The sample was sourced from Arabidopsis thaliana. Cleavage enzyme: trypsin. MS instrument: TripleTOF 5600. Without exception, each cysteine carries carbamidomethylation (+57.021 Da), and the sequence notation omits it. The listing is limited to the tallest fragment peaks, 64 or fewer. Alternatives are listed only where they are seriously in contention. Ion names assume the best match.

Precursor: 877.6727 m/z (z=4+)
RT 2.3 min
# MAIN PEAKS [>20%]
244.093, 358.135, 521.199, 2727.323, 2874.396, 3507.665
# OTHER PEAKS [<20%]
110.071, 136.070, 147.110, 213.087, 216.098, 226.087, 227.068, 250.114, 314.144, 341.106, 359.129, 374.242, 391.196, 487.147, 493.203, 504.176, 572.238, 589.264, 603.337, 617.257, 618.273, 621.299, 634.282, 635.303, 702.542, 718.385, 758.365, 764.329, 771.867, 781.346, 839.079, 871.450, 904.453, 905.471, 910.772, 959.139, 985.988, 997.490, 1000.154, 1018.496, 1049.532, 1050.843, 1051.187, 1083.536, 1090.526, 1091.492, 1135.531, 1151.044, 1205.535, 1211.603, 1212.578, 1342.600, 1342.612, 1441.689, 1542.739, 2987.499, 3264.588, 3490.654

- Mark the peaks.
  110.071 (imm(H)); 213.087 (PD internal); 216.098 (a2+); 226.087 (b2-H2O+); 227.068 (b2-NH3+); 244.093 (b2+); 341.106 (b3-NH3+); 358.135 (b3+); 374.242 (y4+); 391.196 (NYL internal); 493.203 (a4+); 504.176 (b4-NH3+); 521.199 (b4+); 603.337 (y6+); 617.257 (b5-NH3+); 621.299 (PDTIGH internal); 634.282 (b5+); 718.385 (y7+); 764.329 (b6-NH3+); 771.867 (y14++); 781.346 (b6+); 839.079 (y23+++); 904.453 (y8+); 1050.843 (y28+++); 1083.536 (b19++); 1090.526 (y10+); 1151.044 (y21++); 1205.535 (y11+); 1342.600 (y12+); 1441.689 (y13+); 1542.739 (y14+); 2727.323 (y25+); 2874.396 (y26+); 2987.499 (y27+); 3264.588 (y29+); 3507.665 (prec+)

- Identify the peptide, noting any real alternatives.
  NENYLFPDTIGHHIQSVTVHDGEWDTQGGIK, 99%